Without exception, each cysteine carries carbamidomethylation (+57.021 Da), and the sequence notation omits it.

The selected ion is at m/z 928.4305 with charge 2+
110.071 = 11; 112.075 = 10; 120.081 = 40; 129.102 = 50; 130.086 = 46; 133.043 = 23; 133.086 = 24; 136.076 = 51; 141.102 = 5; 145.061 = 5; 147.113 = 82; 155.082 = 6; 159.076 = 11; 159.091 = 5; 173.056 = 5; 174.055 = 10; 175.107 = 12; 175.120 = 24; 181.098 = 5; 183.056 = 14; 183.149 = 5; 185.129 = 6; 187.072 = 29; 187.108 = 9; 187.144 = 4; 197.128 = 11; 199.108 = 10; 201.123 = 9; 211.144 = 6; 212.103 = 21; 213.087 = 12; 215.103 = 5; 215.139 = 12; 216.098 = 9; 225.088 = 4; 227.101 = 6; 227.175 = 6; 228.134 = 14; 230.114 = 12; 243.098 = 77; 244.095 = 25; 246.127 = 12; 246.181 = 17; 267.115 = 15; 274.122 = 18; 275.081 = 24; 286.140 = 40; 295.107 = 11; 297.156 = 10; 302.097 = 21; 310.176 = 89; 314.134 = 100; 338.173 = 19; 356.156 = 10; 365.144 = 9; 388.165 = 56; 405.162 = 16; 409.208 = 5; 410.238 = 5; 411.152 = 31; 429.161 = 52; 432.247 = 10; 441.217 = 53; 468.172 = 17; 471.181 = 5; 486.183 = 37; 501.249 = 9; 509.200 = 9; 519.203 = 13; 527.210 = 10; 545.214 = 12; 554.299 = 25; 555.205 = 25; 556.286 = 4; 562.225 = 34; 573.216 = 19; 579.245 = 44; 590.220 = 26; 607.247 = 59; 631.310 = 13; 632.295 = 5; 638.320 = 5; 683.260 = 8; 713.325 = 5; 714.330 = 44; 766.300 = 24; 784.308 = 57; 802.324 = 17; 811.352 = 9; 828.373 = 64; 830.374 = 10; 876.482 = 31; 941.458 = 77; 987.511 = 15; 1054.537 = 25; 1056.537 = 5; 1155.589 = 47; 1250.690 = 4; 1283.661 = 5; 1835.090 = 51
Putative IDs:
  [+27.9949]-VDADGSQTLLNCLMYK, highly likely
Elemental formula: C78H126N20O28S2
Mass error: -1.5 ppm
Intensity explained: 68%
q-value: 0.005
Taxon: Spodoptera frugiperda
Neutral mass: 1854.846 Da
Residues the ladder does not order: V1-D2
Peak identities: 129.102 y(1)-H2O, 130.086 y(1)-NH3, 133.043 immonium C(cam), 136.076 immonium Y, 145.061 int(GS), 147.113 y(1), 159.076 int(DA-CO), 173.056 int(DG), 187.072 int(DA), 187.144 int(TL-CO), 197.128 int(TL-H2O), 212.103 int(QT-H2O), 215.103 a(2), 215.139 int(TL), 216.098 int(SQ), 225.088 b(2)-H2O, 227.175 int(LL), 228.134 int(LN), 230.114 int(QT), 243.098 b(2), 244.095 int(ADG), 246.127 int(CL-CO), 274.122 int(CL), 275.081 int(NC), 286.140 a(3), 302.097 int(DAD), 310.176 y(2), 314.134 b(3), 388.165 int(LNC), 405.162 int(CLM), 411.152 b(4)-H2O, 429.161 b(4), 441.217 y(3), 468.172 b(5)-H2O, 486.183 b(5), 501.249 int(LLNC), 519.203 int(NCLM), 554.299 y(4), 555.205 b(6)-H2O, 573.216 b(6), 683.260 b(7)-H2O, 714.330 y(5), 784.308 b(8)-H2O, 802.324 b(8), 811.352 y(6)-NH3, 828.373 y(6), 941.458 y(7), 1054.537 y(8), 1155.589 y(9)

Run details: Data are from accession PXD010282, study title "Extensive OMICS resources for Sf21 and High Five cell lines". The study's record names Spodoptera frugiperda and Trichoplusia ni. Sample conditions: strain: Sf21; material: cells; extract: tryptic peptides, high pH reversed-phase prefractionated; method: MaxQuant Andromeda peak list, HCD FTMS. Digested with trypsin. Multiply charged fragments may be listed at their singly charged m/z, since the data were charge-deconvoluted.